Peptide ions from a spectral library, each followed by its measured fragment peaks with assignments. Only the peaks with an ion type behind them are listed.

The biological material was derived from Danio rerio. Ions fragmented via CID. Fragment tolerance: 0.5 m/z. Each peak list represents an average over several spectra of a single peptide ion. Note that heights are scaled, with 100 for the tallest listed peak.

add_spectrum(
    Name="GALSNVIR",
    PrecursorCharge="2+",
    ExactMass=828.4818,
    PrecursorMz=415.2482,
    productMz=[351.20, 406.20, 588.40, 288.20, 501.40, 638.40, 175.00, 589.40, 701.40, 387.20, 655.40, 525.20, 242.00, 329.20, 542.40, 639.40, 502.40, 702.40, 656.40, 425.20, 388.20],
    RelativeIntensity=[100, 90, 70, 33, 29, 25, 23, 22, 19, 16, 16, 15, 14, 13, 12, 9, 8, 7, 7, 6, 6],
    assignment=["y6^2", "prec-H2O^2", "y5", "y2", "y4", "b7-NH3", "y1", "y5+i", "y6", "y3", "b7", "b6-NH3", "b3", "b4", "b6", "b7-NH3+i", "y4+i", "y6+i", "b7+i", "b5-H2O", "y3+i"]
)
Conf.: near certain

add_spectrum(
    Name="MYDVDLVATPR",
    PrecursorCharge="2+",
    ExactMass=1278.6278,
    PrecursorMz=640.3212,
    productMz=[631.40, 373.20, 907.40, 836.40, 444.40, 543.40, 771.60, 272.00, 908.40, 985.60, 1008.60, 624.20, 837.40, 656.40, 374.20, 737.40, 426.40, 410.20, 772.40, 990.60, 481.20, 1009.60, 606.40],
    RelativeIntensity=[100, 39, 26, 14, 14, 13, 12, 12, 11, 9, 8, 8, 8, 7, 7, 6, 6, 6, 6, 5, 5, 5, 5],
    assignment=["prec-H2O^2", "y3", "b8", "b7", "y4", "y5", "y7", "y2 or y5^2", "b8+i", "y9", "b9", "b5", "b7+i", "y6", "y3+i", "b6", "y4-H2O", "b3", "y7+i", "b9-H2O", "a4", "b9+i", "b5-H2O"]
)
Conf.: near certain